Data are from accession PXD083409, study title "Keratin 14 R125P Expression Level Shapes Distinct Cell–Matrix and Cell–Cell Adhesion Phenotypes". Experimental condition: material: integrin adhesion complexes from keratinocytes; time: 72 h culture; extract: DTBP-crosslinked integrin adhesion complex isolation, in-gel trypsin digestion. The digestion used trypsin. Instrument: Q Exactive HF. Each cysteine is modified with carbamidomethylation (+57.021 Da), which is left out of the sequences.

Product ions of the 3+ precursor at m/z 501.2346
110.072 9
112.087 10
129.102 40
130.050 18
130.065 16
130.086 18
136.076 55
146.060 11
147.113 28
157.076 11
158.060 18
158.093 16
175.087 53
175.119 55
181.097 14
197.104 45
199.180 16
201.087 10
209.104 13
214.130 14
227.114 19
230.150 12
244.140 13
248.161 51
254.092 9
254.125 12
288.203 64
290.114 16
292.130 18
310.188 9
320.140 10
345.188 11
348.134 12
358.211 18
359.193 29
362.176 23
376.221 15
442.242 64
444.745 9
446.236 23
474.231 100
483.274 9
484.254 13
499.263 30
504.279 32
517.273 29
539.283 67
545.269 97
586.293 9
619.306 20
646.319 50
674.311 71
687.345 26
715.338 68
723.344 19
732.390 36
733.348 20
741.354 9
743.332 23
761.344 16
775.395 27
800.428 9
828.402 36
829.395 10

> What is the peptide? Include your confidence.
- SRTEAESW[Oxidation]YQTK [90%]

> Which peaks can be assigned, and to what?
y1 = 147.113, y2 = 248.161, y3 = 376.221, y4 = 539.283, y5 = 741.354, b2 = 244.140, b3 = 345.188, b4 = 474.231, b5 = 545.269, b6 = 674.311, b7 = 761.344, y1-H2O = 129.102, y1-NH3 = 130.086, y2-H2O = 230.150, y3-H2O = 358.211, y3-NH3 = 359.193, y5-H2O = 723.344, y5-H2O++ = 362.176, b2-NH3 = 227.114, b7-H2O = 743.332, a4 = 446.236, a5 = 517.273, a6 = 646.319, a7 = 733.348, int(EA) = 201.087, int(SW[Oxidation]) = 290.114, int(YQ) = 292.130, imm. R-NH3 = 112.087, imm. Y = 136.076